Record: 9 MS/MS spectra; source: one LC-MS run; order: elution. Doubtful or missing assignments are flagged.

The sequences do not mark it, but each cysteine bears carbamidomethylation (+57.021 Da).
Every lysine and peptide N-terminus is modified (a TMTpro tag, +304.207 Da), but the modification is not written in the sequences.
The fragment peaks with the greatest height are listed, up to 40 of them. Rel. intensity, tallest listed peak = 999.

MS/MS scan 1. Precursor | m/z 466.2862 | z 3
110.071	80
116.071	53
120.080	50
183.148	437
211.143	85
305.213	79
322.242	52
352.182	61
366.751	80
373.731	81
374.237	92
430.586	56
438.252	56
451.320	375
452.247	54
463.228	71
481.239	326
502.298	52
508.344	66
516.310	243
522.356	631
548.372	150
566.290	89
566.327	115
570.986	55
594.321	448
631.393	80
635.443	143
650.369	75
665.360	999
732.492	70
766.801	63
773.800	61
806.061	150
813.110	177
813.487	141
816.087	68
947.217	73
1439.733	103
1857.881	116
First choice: M[Oxidation]AAAPALK - 85% / M[Oxidation]AAAPLAK - 15%
The order of two neighbouring residues is in doubt.
Modifications: oxidation on M1 | Monoisotopic mass: 1395.8405 Da | Error: -2.7 ppm | Intensity explained: 38%
Assignments, taking the likeliest candidate: {"305.213": "intact tag", "366.751": "y(4)^2", "451.320": "y(1)", "452.247": "b(1)", "566.327": "a(3)", "594.321": "b(3)", "635.443": "y(3)", "665.360": "b(4)", "732.492": "y(4)"}

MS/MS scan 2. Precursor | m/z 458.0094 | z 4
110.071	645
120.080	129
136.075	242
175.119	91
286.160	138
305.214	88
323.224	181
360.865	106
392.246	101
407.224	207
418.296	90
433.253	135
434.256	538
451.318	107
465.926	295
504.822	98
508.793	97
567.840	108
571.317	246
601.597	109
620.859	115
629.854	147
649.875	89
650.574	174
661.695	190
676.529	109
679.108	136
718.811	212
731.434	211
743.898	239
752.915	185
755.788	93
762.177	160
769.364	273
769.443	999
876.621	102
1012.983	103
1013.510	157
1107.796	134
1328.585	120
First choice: EHLEERLLQTTR - 90%
Modifications: only the fixed ones | Monoisotopic mass: 1828.0128 Da | Error: -2.3 ppm | Intensity explained: 37%
Assignments: {"110.071": "imm. H", "175.119": "y(1)", "286.160": "b(2)^2", "305.214": "intact tag", "407.224": "b(4)^2", "434.256": "b(1)", "465.926": "y(11)^3", "508.793": "y(8)^2", "571.317": "b(2)", "620.859": "y(10)-18^2", "629.854": "y(10)^2", "731.434": "y(6)"}

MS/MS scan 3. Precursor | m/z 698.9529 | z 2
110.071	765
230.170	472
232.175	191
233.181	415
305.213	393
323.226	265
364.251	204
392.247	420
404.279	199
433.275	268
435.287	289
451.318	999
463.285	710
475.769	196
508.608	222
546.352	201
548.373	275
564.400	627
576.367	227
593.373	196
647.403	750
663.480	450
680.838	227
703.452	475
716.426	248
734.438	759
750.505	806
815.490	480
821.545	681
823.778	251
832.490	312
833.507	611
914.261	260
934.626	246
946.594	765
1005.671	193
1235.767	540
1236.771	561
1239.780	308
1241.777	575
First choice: SALASVIK - 99%
Modifications: only the fixed ones | Monoisotopic mass: 1395.8946 Da | Error: -2.4 ppm | Intensity explained: 59%
Assignments: {"305.213": "intact tag", "364.251": "a(1)", "392.247": "b(1)", "435.287": "a(2)", "451.318": "y(1)", "463.285": "b(2)", "548.373": "a(3)", "564.400": "y(2)", "576.367": "b(3)", "647.403": "b(4)", "663.480": "y(3)", "716.426": "b(5)-18", "734.438": "b(5)", "750.505": "y(4)", "815.490": "b(6)-18", "821.545": "y(5)", "833.507": "b(6)", "934.626": "y(6)", "946.594": "b(7)", "1005.671": "y(7)"}

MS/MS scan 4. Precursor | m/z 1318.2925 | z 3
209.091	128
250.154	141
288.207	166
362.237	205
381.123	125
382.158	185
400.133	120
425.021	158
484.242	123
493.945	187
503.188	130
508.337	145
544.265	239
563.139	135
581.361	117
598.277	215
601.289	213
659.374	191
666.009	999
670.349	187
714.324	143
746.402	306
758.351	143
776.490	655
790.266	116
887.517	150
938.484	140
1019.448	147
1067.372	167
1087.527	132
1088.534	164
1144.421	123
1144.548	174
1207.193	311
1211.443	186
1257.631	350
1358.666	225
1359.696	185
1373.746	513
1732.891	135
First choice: GPAESPDEGITTTEGEGECEQTPEELEPVEK - 90%
Modifications: only the fixed ones | Monoisotopic mass: 3951.8552 Da | Error: +0.1 ppm | Intensity explained: 36%
Assignments: {"362.237": "b(1)", "598.277": "internal PEELE", "659.374": "b(4)", "746.402": "b(5)", "776.490": "y(4)", "887.517": "y(5)-18", "1087.527": "b(8)", "1088.534": "b(8) M+1", "1144.548": "b(9)", "1257.631": "b(10)", "1373.746": "y(9)"}

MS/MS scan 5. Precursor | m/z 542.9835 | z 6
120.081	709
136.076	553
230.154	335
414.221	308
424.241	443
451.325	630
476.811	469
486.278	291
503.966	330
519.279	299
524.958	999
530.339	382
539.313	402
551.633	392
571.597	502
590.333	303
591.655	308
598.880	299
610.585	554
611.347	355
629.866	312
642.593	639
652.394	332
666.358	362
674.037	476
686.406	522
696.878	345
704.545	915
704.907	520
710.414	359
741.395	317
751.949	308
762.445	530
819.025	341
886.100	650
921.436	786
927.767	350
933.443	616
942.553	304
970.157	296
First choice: HQQEPTKDPVILNALLHVCK - 90%
Modifications: only the fixed ones | Monoisotopic mass: 3251.8634 Da | Error: -1.9 ppm | Intensity explained: 25%
Assignments: {"414.221": "b(4)^2", "424.241": "y(4)^2", "451.325": "y(1)", "524.958": "b(8)^3", "590.333": "b(10)^3", "611.347": "y(2)", "629.866": "y(8)^2", "686.406": "y(9)^2", "710.414": "y(3)", "942.553": "internal PTKDPV"}

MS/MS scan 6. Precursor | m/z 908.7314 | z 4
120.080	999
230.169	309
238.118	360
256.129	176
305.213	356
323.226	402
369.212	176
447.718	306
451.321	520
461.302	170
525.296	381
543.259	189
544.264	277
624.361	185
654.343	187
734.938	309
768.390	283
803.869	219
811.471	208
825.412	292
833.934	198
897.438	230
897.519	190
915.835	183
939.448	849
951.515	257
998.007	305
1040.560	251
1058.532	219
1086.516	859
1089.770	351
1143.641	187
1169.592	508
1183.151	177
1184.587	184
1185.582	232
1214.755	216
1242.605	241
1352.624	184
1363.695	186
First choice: GYENGNFVGPTIISNVKPNM[Oxidation]TCYK - 90%
Modifications: oxidation on M20 | Monoisotopic mass: 3630.8996 Da | Error: -0.9 ppm | Intensity explained: 52%
Assignments: {"120.080": "imm. F", "238.118": "internal GPT-18", "256.129": "internal GPT", "305.213": "intact tag", "369.212": "internal GPTI", "451.321": "y(1)", "525.296": "b(2)", "654.343": "b(3)", "768.390": "b(4)", "825.412": "b(5)", "939.448": "b(6)", "1086.516": "b(7)", "1169.592": "y(7)-64", "1185.582": "b(8)", "1242.605": "b(9)"}

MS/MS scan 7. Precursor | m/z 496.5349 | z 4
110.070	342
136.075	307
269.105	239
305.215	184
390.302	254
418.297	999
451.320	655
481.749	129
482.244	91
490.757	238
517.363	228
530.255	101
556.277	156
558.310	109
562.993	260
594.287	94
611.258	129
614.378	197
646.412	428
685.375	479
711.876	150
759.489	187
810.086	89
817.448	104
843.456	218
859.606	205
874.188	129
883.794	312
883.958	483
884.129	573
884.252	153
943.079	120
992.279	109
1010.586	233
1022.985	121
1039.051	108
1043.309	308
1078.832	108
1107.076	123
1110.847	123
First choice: LVELLMHNDYK - 99%
Modifications: only the fixed ones | Monoisotopic mass: 1982.1156 Da | Error: -2.6 ppm | Intensity explained: 56%
Assignments: {"110.070": "imm. H", "136.075": "imm. Y", "269.105": "internal MH", "305.215": "intact tag", "390.302": "a(1)", "418.297": "b(1)", "451.320": "y(1)", "481.749": "y(5)-18^2", "482.244": "y(5)-17^2", "490.757": "y(5)^2", "517.363": "b(2)", "556.277": "y(6)^2", "614.378": "y(2)", "646.412": "b(3)", "685.375": "b(9)^2", "759.489": "b(4)", "843.456": "y(4)"}

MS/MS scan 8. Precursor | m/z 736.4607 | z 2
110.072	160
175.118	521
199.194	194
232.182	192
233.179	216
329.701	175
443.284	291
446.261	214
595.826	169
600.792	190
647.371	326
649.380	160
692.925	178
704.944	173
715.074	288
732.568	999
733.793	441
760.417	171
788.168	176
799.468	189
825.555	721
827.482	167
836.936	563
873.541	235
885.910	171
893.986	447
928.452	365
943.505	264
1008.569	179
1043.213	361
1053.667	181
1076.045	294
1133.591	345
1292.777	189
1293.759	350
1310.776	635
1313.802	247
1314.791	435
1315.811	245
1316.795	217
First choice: NLDLILPTLR - 90%
Modifications: only the fixed ones | Monoisotopic mass: 1470.9095 Da | Error: -1.8 ppm | Intensity explained: 16%
Assignments: {"175.118": "y(1)", "647.371": "b(3)", "825.555": "y(7)", "873.541": "b(5)", "1053.667": "y(9)"}

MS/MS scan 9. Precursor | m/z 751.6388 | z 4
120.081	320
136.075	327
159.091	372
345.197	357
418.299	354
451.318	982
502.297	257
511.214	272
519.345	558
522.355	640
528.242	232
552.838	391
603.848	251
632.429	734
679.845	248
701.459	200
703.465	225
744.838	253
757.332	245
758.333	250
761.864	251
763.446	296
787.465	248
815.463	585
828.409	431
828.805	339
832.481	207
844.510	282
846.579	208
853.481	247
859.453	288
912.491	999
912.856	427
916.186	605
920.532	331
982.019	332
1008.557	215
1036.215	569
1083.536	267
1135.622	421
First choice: ALYYWNNEYIM[Oxidation]SLISDNAAK - 60% / other - 40%
Assignments: {"136.075": "imm. Y", "159.091": "imm. W", "451.318": "y(1)", "522.355": "y(2)", "787.465": "a(4)", "815.463": "b(4)"}

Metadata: Material from Homo sapiens was analysed. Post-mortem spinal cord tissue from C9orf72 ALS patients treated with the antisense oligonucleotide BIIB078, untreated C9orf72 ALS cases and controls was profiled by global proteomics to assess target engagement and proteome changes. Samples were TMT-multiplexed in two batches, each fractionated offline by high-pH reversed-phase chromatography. Sample conditions: run type: fraction series; material: spinal cord tissue; extract: high-pH reversed-phase peptide fraction; fraction: 24. Proteolysis was carried out with trypsin. Instrument and fragmentation method: Orbitrap Astral, HCD.